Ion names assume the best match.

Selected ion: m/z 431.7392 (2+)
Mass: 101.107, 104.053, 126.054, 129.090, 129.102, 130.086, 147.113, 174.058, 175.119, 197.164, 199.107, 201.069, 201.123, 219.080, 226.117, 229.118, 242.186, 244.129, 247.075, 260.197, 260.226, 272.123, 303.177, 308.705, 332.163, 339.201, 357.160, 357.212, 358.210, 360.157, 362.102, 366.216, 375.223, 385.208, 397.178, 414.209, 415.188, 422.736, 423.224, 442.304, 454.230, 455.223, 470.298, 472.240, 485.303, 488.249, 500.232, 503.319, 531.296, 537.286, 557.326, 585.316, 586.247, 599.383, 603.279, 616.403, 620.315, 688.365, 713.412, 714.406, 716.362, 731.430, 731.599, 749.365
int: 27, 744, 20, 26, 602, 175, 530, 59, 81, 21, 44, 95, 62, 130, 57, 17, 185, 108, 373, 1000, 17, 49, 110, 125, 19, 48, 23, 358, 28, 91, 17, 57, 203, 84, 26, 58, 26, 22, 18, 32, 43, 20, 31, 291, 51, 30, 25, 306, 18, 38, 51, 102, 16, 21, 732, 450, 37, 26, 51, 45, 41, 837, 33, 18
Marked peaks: 147.11 y1, 260.20 y2, 375.22 y3, 503.32 y4, 616.40 y5, 308.71 y5++, 731.43 y6, 366.22 y6++, 247.08 b2, 360.16 b3, 488.25 b4, 603.28 b5, 716.36 b6, 129.10 y1-H2O, 130.09 y1-NH3, 242.19 y2-H2O, 357.21 y3-H2O, 485.30 y4-H2O, 599.38 y5-NH3, 713.41 y6-H2O, 714.41 y6-NH3, 586.25 b5-NH3, 219.08 a2, 332.16 a3, 688.37 a6, 422.74 prec-H2O++, 423.22 prec-NH3++, 201.12 internal DI-CO, 229.12 internal DI, 244.13 internal KD, 470.30 internal IKDI, 472.24 internal DIKD, 101.11 imm. K, 104.05 imm. M
First choice: MDIKDIK
Confidence: 99%
Mods: none; Formula: C37H67N9O12S; Theoretical neutral mass: 861.4630 Da; Precursor mass error: +1.0 ppm; Bond coverage: 6 of 6; From protein: Ancillary SecYEG translocon subunit/Cell division coordinator CpoB TPR domain-containing protein (Amuc_1056, B2UQZ7); Observed mass: 861.464 Da; Order not shown by the fragments: none

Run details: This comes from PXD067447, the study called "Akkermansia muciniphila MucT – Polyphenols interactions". The sample was obtained from Akkermansia muciniphila ATCC BAA-835. Sample conditions: strain: MucT (ATCC BAA-835); material: cells; medium: basal medium; treatment: vehicle control; time: 21 h. Digestion protease: trypsin. Which instrument and fragmentation? Orbitrap Exploris 480 and HCD.